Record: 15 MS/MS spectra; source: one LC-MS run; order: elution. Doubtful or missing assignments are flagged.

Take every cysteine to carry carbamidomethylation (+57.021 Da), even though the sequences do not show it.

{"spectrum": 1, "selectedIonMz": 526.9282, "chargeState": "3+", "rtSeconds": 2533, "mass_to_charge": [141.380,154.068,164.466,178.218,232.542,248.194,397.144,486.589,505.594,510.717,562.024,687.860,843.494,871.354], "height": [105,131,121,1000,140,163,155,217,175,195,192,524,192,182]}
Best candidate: GM[Oxidation]AEGHHAVNIEGLK (0.60); or something unlisted (0.40)
Assignments: 843.494 = y8+; 687.860 = y13++; 510.717 = b10++; 505.594 = prec-CH4SO+++

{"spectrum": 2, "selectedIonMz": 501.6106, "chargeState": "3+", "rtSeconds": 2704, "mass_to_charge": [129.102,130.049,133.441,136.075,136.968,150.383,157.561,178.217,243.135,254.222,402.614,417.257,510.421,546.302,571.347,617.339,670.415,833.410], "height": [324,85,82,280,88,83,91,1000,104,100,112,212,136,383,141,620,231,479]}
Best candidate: KIEISVSEAEK[GG]R (0.90)
Elemental formula: C63H111N19O23; Theoretical neutral mass: 1501.8100 Da; Protein: Sorting nexin-4 (SNX4, O95219); Protein positions: 57-68
Assignments: 417.257 = y2+; 546.302 = y3+; 617.339 = y4+; 833.410 = y6+; 571.347 = b5+; 670.415 = b6+; 243.135 = IE internal

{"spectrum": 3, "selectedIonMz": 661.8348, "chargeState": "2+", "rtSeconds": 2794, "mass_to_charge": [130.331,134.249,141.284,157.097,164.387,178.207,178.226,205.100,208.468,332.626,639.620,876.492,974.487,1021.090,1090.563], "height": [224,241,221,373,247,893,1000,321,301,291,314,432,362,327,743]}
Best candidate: TMDVSK[GG]LSAEK (0.45); or TMDVSKLSAEK[GG] (0.10); or something unlisted (0.45)
Assignments (best match): 876.492 = y7+; 1090.563 = y9+; 205.100 = a2+

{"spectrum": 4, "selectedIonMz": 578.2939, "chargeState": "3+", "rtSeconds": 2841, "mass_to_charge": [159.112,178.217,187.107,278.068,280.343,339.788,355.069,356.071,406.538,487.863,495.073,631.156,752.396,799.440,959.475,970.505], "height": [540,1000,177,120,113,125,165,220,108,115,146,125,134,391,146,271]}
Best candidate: SVSSSVQVCPEVGK[GG]R (0.60); or something unlisted (0.40)
Assignments: 799.440 = y6+; 959.475 = y7+; 187.107 = b2+; 159.112 = a2+

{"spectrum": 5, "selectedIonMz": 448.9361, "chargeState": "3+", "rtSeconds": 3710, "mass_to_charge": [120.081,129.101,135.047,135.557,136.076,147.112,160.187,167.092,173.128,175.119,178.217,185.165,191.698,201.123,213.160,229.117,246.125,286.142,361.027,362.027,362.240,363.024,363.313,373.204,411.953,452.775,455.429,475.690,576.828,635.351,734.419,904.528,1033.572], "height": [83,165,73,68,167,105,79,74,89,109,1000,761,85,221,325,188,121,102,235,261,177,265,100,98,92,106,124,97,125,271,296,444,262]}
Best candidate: VLVEGIVCISKK (0.99)
Elemental formula: C60H109N15O17S; Theoretical neutral mass: 1343.7847 Da; Protein: E3 ubiquitin-protein ligase RNF213 (RNF213, Q63HN8); Protein positions: 431-442
Assignments: 147.112 = y1+; 362.240 = y3+; 635.351 = y5+; 734.419 = y6+; 904.528 = y8+; 1033.572 = y9+; 213.160 = b2+; 129.101 = y1-H2O+; 185.165 = a2+; 173.128 = IS-CO internal; 201.123 = IS internal; 229.117 = VE internal

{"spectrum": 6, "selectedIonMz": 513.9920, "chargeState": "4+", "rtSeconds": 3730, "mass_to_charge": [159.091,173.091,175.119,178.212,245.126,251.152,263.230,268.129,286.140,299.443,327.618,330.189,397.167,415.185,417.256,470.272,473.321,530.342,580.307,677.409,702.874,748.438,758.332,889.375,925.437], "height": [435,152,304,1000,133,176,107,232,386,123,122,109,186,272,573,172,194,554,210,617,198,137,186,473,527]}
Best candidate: MVREEEDWDDAFIK[GG]R (0.90)
Elemental formula: C88H133N25O30S; Theoretical neutral mass: 2051.9371 Da; Protein: Zinc finger CCHC domain-containing protein 12 (ZCCHC12, Q6PEW1); Protein positions: 215-229
Assignments: 175.119 = y1+; 417.256 = y2+; 530.342 = y3+; 677.409 = y4+; 889.375 = b7+; 159.091 = imm. W

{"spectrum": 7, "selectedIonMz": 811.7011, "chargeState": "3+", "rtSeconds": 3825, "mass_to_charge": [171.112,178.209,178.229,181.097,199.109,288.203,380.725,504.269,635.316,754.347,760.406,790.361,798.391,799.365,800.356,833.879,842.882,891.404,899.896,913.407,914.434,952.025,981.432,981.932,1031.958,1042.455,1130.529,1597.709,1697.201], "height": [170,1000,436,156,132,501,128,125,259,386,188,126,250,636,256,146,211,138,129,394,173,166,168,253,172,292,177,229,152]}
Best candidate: SSPTVYNSPTDK[GG]EDYMTDLR (0.90)
Elemental formula: C102H157N27O40S; Theoretical neutral mass: 2432.0802 Da; Protein: Transmembrane protein 209 (TMEM209, Q96SK2); Protein positions: 221-240
Assignments: 288.203 = y2+; 504.269 = y4+; 635.316 = y5+; 798.391 = y6+; 913.407 = y7+; 1042.455 = y8+; 1597.709 = y12+; 799.365 = y12++; 842.882 = y13++; 981.432 = y15++; 899.896 = b15++; 790.361 = y12-H2O++; 833.879 = y13-H2O++; 171.112 = PT-CO internal; 181.097 = PT-H2O internal; 199.109 = PT internal; 981.932 = y15++ isotope

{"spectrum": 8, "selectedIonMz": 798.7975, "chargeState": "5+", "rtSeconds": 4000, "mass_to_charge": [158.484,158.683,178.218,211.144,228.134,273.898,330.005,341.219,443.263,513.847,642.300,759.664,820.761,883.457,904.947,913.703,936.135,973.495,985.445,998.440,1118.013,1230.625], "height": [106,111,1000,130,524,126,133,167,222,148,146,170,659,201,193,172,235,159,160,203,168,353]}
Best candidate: LNIPDTATETQCSVPIQCTDKTDK[GG]QEALFKPQAK (0.25); or LNIPDTATETQCSVPIQCTDK[GG]TDKQEALFKPQAK (0.20); or LNIPDTATETQCSVPIQCTDKTDKQEALFK[GG]PQAK (0.10); or something unlisted (0.45)
Assignments (best match): 443.263 = y4+; 1230.625 = y20++; 820.761 = y20+++; 936.135 = y23+++; 228.134 = b2+; 341.219 = b3+

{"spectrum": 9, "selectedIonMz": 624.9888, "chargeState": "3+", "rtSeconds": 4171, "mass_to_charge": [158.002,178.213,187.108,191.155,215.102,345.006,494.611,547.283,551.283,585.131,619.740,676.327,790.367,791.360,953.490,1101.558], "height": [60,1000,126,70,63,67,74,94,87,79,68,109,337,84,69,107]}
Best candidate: DVAK[GG]MLPTLGGEEGVSR (0.90)
Elemental formula: C78H133N23O28S; Theoretical neutral mass: 1871.9411 Da; Protein: General transcription factor 3C polypeptide 5 (GTF3C5, Q9Y5Q8); Protein positions: 35-51
Assignments: 547.283 = y5+; 676.327 = y6+; 790.367 = y8+; 1101.558 = y11+; 551.283 = y11++; 215.102 = b2+; 187.108 = a2+

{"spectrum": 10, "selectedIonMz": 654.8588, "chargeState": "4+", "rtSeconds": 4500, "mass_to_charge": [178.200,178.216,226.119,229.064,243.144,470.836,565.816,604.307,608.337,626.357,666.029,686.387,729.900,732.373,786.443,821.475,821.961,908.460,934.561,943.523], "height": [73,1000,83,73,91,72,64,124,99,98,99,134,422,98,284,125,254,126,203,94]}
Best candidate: NKFDVQK[GG]ALSGVLEQDRVQSLK (0.90)
Elemental formula: C113H190N34O37; Theoretical neutral mass: 2615.4031 Da; Protein: HBS1-like protein (HBS1L, Q9Y450); Protein positions: 108-129
Assignments: 608.337 = y10++; 686.387 = y12++; 729.900 = y13++; 786.443 = y14++; 821.961 = y15++; 243.144 = b2+; 604.307 = b5+; 732.373 = b6+; 226.119 = b2-NH3+

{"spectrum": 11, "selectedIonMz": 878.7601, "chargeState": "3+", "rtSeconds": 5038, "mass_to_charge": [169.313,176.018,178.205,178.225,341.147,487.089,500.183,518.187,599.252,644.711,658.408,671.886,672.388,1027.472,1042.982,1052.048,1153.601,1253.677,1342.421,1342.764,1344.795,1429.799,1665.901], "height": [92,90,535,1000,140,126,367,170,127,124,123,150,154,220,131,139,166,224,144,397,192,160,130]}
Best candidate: [Gln->pyro-Glu]-QSSMTVMEAQESPLFNNVK[GG]LQR (0.60); or something unlisted (0.40)
Assignments: 658.408 = y4+; 1342.764 = y10+; 671.886 = y10++; 1429.799 = y11+; 500.183 = b5-H2O+; 599.252 = b6-H2O+; 672.388 = y10++ isotope

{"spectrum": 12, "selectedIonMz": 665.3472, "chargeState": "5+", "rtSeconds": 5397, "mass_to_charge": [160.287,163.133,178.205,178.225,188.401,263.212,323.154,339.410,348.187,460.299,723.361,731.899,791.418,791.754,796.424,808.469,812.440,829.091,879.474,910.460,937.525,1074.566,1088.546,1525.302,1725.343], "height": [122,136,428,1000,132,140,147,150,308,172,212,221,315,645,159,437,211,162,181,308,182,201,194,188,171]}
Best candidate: LNMHNLVEPVNK[GG]DLEFQLHEPFLLYR (0.90)
Elemental formula: C152H232N40O42S; Theoretical neutral mass: 3321.6969 Da; Protein: mRNA-decapping enzyme 1A (DCP1A, Q9NPI6); Protein positions: 73-98
Assignments: 808.469 = y6+; 937.525 = y7+; 1074.566 = y8+; 731.899 = y11++; 796.424 = y12++; 910.460 = y14++; 1088.546 = y16++; 791.418 = y18+++; 723.361 = b6+; 791.754 = y18+++ isotope

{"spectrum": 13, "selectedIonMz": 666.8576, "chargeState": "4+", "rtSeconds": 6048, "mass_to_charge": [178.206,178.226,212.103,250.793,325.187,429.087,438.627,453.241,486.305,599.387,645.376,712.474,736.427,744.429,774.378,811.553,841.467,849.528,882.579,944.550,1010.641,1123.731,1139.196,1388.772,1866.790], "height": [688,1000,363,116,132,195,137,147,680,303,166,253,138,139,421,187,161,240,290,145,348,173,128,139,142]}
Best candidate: RVM[Oxidation]EELPLM[Oxidation]LLSEFSLVDK[GG]LR (0.60); or something unlisted (0.40)
Assignments: 645.376 = y4+; 744.429 = y5+; 944.550 = y7+; 774.378 = b6+

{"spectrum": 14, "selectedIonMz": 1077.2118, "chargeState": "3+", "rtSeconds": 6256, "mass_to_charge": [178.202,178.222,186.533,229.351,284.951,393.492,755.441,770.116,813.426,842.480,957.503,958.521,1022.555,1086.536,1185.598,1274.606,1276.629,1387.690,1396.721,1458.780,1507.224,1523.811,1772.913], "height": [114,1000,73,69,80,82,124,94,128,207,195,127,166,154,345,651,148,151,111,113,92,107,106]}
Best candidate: [Gln->pyro-Glu]-QLK[GG]EAQVQYPLQTFAIGMEDSPDLLAAR (0.90)
Elemental formula: C143H225N37O46S; Theoretical neutral mass: 3228.6125 Da; Protein: Asparagine synthetase [glutamine-hydrolyzing] (ASNS, P08243); Protein positions: 273-300
Assignments: 755.441 = y7+; 842.480 = y8+; 957.503 = y9+; 1086.536 = y10+; 1274.606 = y12+; 1387.690 = y13+; 1185.598 = b9+; 1523.811 = b12+

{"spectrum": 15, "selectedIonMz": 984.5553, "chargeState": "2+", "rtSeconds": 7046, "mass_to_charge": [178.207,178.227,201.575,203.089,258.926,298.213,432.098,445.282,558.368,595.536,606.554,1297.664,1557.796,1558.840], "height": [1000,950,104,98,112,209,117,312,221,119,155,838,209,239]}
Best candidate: LAIIFLPMFTFTAGNALK (0.90)
Elemental formula: C96H150N20O22S; Theoretical neutral mass: 1967.0954 Da; Protein: Presenilin-associated rhomboid-like protein, mitochondrial (PARL, Q9H300); Protein positions: 296-313
Assignments: 445.282 = y4+; 1297.664 = y12+; 1557.796 = y14+; 298.213 = b3+; 558.368 = b5+

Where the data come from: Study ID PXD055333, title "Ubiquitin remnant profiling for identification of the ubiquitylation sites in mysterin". The biological source of the sample is Homo sapiens. Protease: trypsin. Fragmentation by HCD; spectra measured on Orbitrap Fusion Lumos.